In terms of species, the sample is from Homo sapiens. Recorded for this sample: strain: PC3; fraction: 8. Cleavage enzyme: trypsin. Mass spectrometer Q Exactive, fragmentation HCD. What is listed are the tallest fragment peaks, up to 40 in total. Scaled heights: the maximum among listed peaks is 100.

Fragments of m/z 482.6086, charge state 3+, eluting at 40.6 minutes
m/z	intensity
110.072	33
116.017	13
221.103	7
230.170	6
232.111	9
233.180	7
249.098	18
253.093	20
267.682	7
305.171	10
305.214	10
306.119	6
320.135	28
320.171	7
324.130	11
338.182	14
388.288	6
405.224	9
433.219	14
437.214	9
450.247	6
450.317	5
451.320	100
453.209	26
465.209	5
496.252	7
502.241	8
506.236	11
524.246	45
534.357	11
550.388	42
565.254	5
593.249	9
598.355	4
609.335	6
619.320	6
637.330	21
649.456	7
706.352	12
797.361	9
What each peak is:
  110.072 Imm-H
  253.093 internal HD
  305.214 cleaved tag
  320.171 b3-H2O
  324.130 internal HDA
  338.182 b3
  437.214 internal LHDA
  451.320 y1
  453.209 b4
  496.252 a5
  506.236 b5-H2O
  524.246 b5
  550.388 y2
  609.335 a6
  619.320 b6-H2O
  637.330 b6
  649.456 y3
  797.361 b7
Call: SLHDALC(cam)VVK(tmtpro) [0.99]
Chemical formula: C57[13C]7H109N15[15N]2O18S | Monoisotopic mass: 1444.8033 Da | Mass error: +0.5 ppm | Intensity explained: 65% | Bond coverage: 7 of 9 | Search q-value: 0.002 | Neutral mass: 1444.804 Da